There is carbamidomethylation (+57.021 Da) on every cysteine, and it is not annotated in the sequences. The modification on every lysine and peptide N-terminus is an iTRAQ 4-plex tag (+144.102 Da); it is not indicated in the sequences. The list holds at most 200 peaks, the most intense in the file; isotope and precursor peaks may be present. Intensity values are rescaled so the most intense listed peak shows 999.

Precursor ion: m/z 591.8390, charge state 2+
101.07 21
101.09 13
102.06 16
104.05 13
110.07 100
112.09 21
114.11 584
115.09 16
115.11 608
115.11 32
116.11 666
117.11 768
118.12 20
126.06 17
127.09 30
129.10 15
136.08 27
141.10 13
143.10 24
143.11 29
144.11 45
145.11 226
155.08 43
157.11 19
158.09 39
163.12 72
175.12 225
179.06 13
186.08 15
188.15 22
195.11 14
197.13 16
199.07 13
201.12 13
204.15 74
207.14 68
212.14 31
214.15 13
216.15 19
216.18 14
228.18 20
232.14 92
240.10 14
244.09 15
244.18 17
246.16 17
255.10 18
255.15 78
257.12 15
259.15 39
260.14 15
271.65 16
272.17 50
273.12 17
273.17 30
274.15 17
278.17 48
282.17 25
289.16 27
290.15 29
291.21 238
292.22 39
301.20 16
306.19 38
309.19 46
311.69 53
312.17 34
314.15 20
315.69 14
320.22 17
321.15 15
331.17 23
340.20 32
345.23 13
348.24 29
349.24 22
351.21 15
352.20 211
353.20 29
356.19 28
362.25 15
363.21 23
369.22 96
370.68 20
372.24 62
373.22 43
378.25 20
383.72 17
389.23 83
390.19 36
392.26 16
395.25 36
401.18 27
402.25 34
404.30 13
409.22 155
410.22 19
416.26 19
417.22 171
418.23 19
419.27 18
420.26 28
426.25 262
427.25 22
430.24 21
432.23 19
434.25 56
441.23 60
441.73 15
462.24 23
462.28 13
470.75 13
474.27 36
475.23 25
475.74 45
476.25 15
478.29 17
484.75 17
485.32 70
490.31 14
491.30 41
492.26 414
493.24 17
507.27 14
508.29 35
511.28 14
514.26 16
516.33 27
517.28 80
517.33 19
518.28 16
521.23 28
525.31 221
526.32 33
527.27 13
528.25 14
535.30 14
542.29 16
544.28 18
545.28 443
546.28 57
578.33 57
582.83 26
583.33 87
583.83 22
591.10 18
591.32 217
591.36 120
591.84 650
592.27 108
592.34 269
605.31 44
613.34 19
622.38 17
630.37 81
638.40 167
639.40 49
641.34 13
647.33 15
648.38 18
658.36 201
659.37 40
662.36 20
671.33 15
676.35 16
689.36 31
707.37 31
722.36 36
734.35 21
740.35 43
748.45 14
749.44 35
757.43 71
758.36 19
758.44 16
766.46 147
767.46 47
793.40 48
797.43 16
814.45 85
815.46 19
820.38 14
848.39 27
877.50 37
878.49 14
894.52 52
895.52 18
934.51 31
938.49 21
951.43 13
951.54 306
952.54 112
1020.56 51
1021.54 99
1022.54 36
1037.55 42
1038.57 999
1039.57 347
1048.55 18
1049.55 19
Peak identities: Q immonium 101.07, R-17 immonium 112.09, reporter 114.11, reporter 115.11, reporter 115.11, reporter 116.11, reporter 117.11, reporter+i 118.12, int. GP-28 127.09, whole tag 145.11, int. GP 155.08, y1-18 157.11, y1-17 158.09, y1 175.12, int. PP 195.11, a1 204.15, b1 232.14, y2-17 255.15, int. QQ 257.12, y2 272.17, b2 289.16, int. GQQ 314.15, y3-18 351.21, y3-17 352.20, y3-17+i 353.20, y3 369.22, a3 389.23, y4-17 409.22, y4-17+i 410.22, b3 417.22, b3+i 418.23, y4 426.25, y4+i 427.25, y5-17 508.29, a4 517.28, y5 525.31, y5+i 526.32, b4-18 527.27, b4-17 528.25, b4 545.28, b4+i 546.28, parent-18(2+) 582.83, parent-17(2+) 583.33, parent-17(2+)+i 583.83, parent(2+) 591.84, parent(2+)+i 592.34, a5 630.37, y6 638.40, y6+i 639.40, b5-17 641.34, b5 658.36, b5+i 659.37, y7-17 749.44, b6 757.43, b6+i 758.44, y7 766.46, y7+i 767.46, b7-17 797.43, b7 814.45, b7+i 815.46, y8-17 877.50, y8-17+i 878.49, y8 894.52, y8+i 895.52, y9-17 934.51, y9 951.54, y9+i 952.54
Assignment: SGQQIVGPPR
Confidence in the match: 99%
Mass error: -0.3 ppm
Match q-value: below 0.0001
Protein match: NSFL1 cofactor p47 (Nsfl1c, Q9CZ44)
Position in protein: 102-111
Taxon: Mus musculus
Neutral mass: 1181.663 Da

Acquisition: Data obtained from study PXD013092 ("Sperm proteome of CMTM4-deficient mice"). Sampled organism(s): Mus musculus. Experimental condition: material: sperm; itraq mix: Cmtm4 knockout and wild type. Digestion protease: trypsin. The measurements were made on Q Exactive.